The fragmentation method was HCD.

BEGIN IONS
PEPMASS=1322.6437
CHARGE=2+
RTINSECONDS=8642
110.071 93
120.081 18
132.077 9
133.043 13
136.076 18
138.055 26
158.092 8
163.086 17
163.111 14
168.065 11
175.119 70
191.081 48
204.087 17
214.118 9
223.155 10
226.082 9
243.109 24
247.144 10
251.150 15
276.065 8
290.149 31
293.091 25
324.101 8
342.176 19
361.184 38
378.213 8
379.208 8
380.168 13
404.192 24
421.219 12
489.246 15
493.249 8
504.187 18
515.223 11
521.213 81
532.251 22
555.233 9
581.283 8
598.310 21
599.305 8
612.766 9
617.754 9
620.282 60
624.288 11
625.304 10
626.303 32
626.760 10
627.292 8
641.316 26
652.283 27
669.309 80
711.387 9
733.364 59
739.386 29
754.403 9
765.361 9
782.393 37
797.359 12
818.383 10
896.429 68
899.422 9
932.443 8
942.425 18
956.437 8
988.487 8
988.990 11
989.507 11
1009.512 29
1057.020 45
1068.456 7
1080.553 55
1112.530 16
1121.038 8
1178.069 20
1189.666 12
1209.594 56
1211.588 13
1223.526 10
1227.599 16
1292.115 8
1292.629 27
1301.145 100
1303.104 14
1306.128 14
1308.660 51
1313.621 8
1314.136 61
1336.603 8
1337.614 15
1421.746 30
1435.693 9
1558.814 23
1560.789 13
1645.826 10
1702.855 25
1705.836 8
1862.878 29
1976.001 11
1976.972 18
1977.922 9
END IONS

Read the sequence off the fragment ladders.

The precursor, m/z 1322.6437 with charge state 2+, has neutral mass 2643.273 Da.

y ions, from the C-terminus, starting at water plus a proton (19.018):
y1 175.119: +156.101 = R
y(n) 361.184: +186.065 = tentatively W, or A + D, or E + G, order unknown
y(n) 521.213: +160.029 = C(+57.02)
y(n) 620.282: +99.069 = V
y(n) 733.364: +113.082 = L/I
y(n) 896.429: +163.065 = Y
y(n) 1009.512: +113.083 = L/I
y(n) 1080.553: +71.041 = A
y(n) 1209.594: +129.041 = E
y(n) 1308.660: +99.066 = V
y(n) 1421.746: +113.086 = L/I
y(n) 1558.814: +137.068 = H
y(n) 1702.855: +144.041 = tentatively G + S, order unknown
y(n) 1862.878: +160.023 = C(+57.02)
From the last y ion to the whole peptide (MH+): 781.40 = an unresolved gap

Reading the b ions from the N-terminus, with a proton (1.007) as the start:
b1 191.081: +190.074 = F with the terminal +43.01
b2 290.149: +99.068 = V
b3 404.192: +114.043 = N
b4 532.251: +128.059 = Q
b5 669.309: +137.058 = H
b6 782.393: +113.084 = L/I
b7 942.425: +160.032 = C(+57.02)
b(n) 1223.526: +281.101 = an unresolved gap
b(n) 1435.693: +212.167 = tentatively L/I + V, order unknown

What the steps support is [Carbamyl]-FVNQHLC[Carbamidomethyl]<gap 144.041>HLVEALYLVC[Carbamidomethyl]<gap 186.065>R; they leave the rest open. Each L may be isoleucine.

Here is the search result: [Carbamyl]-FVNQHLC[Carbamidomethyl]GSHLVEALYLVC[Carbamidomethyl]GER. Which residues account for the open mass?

GS weighs 144.053, for the gap of 144.041.
GE weighs 186.064, for the gap of 186.065.
Its calculated mass is 2643.269 Da, and the precursor gives 2643.273.

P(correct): 99%
Ion assignments:
110.071	Imm-H
120.081	Imm-F
133.043	Imm-C(cam)
136.076	Imm-Y
158.092	y1-17
163.086	a1
175.119	y1
191.081	b1
214.118	VN internal
223.155	HL-28 internal
243.109	NQ internal
251.150	HL internal
290.149	b2
342.176	VNQ internal
361.184	y3
379.208	QHL internal
380.168	NQH internal
404.192	b3
493.249	NQHL internal
504.187	y4-17
515.223	b4-17
521.213	y4
532.251	b4
620.282	y5
641.316	a5
652.283	b5-17
669.309	b5
733.364	y6
754.403	a6
765.361	b6-17
782.393	b6
818.383	b14^2
896.429	y7
942.425	b7
988.487	y17^2
988.990	y17^2 isotope
1009.512	y8
1057.020	y18^2
1068.456	b9-18
1080.553	y9
1112.530	y19-17^2
1121.038	y19^2
1178.069	y20^2
1209.594	y10
1223.526	b10
1227.599	y21^2
1308.660	y11
1314.136	prec-17^2
1421.746	y12
1435.693	b12
1558.814	y13
1645.826	y14
1702.855	y15
1862.878	y16